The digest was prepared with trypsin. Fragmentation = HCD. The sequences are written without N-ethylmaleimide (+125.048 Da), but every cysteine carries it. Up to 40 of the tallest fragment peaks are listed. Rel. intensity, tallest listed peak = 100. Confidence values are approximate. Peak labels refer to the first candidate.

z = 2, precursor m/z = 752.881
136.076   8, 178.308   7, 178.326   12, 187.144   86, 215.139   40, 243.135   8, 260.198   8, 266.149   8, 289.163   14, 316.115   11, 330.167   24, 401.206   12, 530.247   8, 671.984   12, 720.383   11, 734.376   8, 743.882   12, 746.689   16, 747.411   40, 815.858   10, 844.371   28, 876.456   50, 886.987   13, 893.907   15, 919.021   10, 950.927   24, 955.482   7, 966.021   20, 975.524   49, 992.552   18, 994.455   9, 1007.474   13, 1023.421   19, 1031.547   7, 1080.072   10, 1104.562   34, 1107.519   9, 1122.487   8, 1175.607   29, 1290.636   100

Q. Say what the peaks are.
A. 1290.636 is y(12) | 187.144 is a(2) | 876.456 is y(8) | 975.524 is y(9) | 215.139 is b(2) | 747.411 is y(7) | 1104.562 is y(10) | 1175.607 is y(11) | 330.167 is b(3) | 401.206 is b(4) | 743.882 is precursor-H2O²⁺ | 316.115 is int DAE | 530.247 is b(5) | 260.198 is y(2)

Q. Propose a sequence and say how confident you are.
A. TIDAEVEGEMAVLK
Posterior probability: 99%

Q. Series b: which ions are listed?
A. b2, b3, b4 and b5.

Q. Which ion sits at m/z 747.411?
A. Identity of m/z 747.411: y(7) - the last 7 residues (GEMAVLK), charge 1+.